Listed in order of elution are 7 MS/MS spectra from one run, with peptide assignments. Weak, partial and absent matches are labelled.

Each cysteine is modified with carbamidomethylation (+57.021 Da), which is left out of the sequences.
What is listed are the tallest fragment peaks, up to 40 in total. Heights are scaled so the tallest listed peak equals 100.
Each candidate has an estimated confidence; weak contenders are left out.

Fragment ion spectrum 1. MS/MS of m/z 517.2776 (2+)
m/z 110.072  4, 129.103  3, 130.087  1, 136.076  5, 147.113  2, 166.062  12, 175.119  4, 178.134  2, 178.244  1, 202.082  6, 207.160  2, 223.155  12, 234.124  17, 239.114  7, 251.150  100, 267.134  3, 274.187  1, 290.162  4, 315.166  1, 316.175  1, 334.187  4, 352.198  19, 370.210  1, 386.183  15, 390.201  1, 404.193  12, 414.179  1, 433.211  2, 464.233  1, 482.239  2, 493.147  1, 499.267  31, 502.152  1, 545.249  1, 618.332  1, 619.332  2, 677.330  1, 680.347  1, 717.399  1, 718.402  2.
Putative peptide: unidentified
Precursor neutral mass: 1032.541 Da

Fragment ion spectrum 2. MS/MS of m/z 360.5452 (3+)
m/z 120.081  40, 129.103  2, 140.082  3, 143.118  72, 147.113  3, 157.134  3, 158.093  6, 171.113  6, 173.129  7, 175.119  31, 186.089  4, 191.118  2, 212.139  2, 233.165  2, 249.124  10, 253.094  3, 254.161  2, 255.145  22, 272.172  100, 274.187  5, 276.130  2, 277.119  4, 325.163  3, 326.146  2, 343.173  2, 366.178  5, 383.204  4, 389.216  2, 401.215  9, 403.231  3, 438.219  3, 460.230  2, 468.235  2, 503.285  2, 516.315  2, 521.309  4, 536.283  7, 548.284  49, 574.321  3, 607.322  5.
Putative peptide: LN(deam)HVVLEVR 65%
Precursor neutral mass: 1078.614 Da
Assignments: 175.119 y1 | 274.187 y2 | 403.231 y3 | 516.315 y4 | 366.178 b3 | 158.093 y1-NH3

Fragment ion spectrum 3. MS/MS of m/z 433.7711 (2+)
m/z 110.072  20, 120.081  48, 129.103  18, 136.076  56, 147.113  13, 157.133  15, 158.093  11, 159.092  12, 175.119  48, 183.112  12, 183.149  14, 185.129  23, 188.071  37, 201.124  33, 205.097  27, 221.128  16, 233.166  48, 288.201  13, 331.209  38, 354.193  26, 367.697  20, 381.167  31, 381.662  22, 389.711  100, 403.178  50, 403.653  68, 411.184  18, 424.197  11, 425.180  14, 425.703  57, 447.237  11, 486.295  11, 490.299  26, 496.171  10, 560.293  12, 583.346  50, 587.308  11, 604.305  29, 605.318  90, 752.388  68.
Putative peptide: LAVPPELK 75%
Precursor neutral mass: 865.528 Da
Assignments: 147.113 y1 | 486.295 y4 | 583.346 y5 | 185.129 b2 | 129.103 y1-H2O | 157.133 a2

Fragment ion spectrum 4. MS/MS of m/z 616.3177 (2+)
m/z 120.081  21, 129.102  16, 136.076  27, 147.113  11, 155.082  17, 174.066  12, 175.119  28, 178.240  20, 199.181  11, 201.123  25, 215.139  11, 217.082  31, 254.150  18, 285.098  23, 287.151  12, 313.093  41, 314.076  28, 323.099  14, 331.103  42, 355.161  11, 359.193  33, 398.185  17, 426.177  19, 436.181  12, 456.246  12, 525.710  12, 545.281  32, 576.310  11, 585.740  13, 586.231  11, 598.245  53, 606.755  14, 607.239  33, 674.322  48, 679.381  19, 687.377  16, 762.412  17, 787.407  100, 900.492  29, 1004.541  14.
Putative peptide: SEVTPGTSLPGVS via the M+1 peak 50%
Precursor neutral mass: 1230.621 Da (M+1 peak)
Assignments: 359.193 y4 | 217.082 b2

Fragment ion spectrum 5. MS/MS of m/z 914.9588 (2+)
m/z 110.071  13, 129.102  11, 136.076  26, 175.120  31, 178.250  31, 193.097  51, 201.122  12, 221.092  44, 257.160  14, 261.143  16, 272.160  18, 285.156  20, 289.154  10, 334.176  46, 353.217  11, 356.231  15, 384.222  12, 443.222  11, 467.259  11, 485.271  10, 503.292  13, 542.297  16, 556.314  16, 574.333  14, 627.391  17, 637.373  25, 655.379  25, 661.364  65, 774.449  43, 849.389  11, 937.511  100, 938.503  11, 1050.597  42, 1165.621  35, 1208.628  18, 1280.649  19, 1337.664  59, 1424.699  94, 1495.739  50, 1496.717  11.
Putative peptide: GYLASGDDIYISASQIR 99%
Mods: none; Backbone bonds with an ion: 13 of 16; Precursor neutral mass: 1827.903 Da
Assignments: 175.120 y1 | 503.292 y4 | 574.333 y5 | 661.364 y6 | 774.449 y7 | 937.511 y8 | 1050.597 y9 | 1165.621 y10 | 1280.649 y11 | 1337.664 y12 | 1424.699 y13 | 1495.739 y14 | 221.092 b2 | 334.176 b3 | 556.314 y5-H2O | 193.097 a2 | 201.122 internal-IS | 272.160 internal-LAS | 136.076 imm(Y)

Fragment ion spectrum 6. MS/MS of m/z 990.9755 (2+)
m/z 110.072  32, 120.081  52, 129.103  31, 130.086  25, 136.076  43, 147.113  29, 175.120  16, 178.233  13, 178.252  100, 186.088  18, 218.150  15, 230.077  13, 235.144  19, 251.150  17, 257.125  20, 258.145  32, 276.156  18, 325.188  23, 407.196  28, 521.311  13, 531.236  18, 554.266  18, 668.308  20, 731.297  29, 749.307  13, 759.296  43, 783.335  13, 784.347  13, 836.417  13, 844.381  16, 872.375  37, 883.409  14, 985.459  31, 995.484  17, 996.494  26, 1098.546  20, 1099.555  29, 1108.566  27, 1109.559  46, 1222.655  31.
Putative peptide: VYDDEHLLIVDNFMEK via the M+1 peak 99%
Mods: none; Backbone bonds with an ion: 10 of 15; Precursor neutral mass: 1979.936 Da (M+1 peak)
Assignments: 147.113 y1 | 276.156 y2 | 407.196 y3 | 554.266 y4 | 668.308 y5 | 783.335 y6 | 995.484 y8 | 1108.566 y9 | 759.296 b6 | 872.375 b7 | 985.459 b8 | 1098.546 b9 | 129.103 y1-H2O | 130.086 y1-NH3 | 258.145 y2-H2O | 844.381 b14-NH3(2+) | 235.144 a2 | 731.297 a6 | 230.077 internal-DN | 251.150 internal-HL | 110.072 imm(H) | 120.081 imm(F) | 136.076 imm(Y) | 996.494 y8+i | 1099.555 b9+i

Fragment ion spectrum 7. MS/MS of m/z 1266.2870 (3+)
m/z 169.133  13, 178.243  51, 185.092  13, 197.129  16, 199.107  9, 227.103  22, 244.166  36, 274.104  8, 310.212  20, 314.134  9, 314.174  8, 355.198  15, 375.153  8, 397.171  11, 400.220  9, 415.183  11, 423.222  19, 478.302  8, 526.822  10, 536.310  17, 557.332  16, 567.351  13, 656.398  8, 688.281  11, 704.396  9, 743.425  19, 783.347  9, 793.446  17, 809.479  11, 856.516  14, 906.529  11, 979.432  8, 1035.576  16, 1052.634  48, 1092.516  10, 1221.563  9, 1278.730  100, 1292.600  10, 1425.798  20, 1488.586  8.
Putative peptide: ETTTGDTLCDEQHPIVLEAMEFPEPVISVAIEPK via the M+1 peak 90%
Mods: only the fixed ones; Backbone bonds with an ion: 9 of 33; Precursor neutral mass: 3795.839 Da (M+1 peak)
Assignments: 244.166 y2 | 557.332 y5 | 656.398 y6 | 743.425 y7 | 856.516 y8 | 1052.634 y10 | 526.822 y10(2+) | 1278.730 y12 | 1425.798 y13 | 1488.586 b13 | 355.198 y3-H2O | 704.396 y13-H2O(2+) | 314.134 b3-H2O | 415.183 b4-H2O | 688.281 b7-H2O | 169.133 internal-PV-CO | 197.129 internal-PV | 199.107 internal-PE-CO | 227.103 internal-PE | 274.104 internal-TGD | 310.212 internal-PIV | 314.174 internal-LEA | 375.153 internal-TTGD | 423.222 internal-PEPV | 536.310 internal-PEPVI | 567.351 internal-PVISVA

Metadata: Species sampled: Moorella thermoacetica ATCC 39073. Recorded for this sample: strain: ATCC 39073. The proteins were cleaved with trypsin. Which instrument and fragmentation? Orbitrap Fusion Lumos and HCD.